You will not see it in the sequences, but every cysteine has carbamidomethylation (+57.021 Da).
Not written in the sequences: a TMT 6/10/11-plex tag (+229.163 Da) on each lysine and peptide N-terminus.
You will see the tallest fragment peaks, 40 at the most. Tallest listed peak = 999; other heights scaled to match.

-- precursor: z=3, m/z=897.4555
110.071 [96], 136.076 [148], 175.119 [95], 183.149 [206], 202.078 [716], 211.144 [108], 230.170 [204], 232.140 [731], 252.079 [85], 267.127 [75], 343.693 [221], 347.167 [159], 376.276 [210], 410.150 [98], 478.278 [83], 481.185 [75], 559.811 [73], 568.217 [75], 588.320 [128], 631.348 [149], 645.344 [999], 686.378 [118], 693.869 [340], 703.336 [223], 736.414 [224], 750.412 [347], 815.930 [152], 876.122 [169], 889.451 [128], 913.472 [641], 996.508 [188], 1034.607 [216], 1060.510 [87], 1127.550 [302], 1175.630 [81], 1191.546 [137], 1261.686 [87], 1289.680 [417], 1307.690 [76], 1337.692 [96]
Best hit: RGQDVIGYGNPIMM(+15.99)PIGEAVN(+0.98)GR
Confidence in the match: very strong
Error: -2.7 ppm
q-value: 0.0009
Fragment annotation: y_1 (175.119), y_2 (232.140), y_3 (347.167), y_7 (703.336), y_9 (913.472), y_10 (1060.510), y_11 (1191.546), b_4 (686.378), b_4(2+) (343.693), b_7(2+) (478.278), b_8(2+) (559.811), b_9 (1175.630), b_9(2+) (588.320), b_10 (1289.680), b_10(2+) (645.344), b_11(2+) (693.869), b_12(2+) (750.412), b_13(2+) (815.930), b_14(2+) (889.451), y_10-64 (996.508), y_11-64 (1127.550), y_13-64 (1337.692), a_10 (1261.686), prec-64(3+) (876.122), int(PI-28) (183.149), int(PI) (211.144), immonium Y (136.076), cleaved tag (230.170)

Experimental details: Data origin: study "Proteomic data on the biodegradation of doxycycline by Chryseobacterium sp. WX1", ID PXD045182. Organism: Chryseobacterium sp. P567. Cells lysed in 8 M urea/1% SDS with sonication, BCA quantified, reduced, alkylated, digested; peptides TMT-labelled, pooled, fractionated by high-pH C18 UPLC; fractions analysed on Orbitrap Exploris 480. The sample: strain: WX1; material: cells; time: 24 h; medium: doxycycline degradation medium. Protein cleavage by trypsin. MS/MS on Orbitrap Exploris 480, fragmentation by HCD.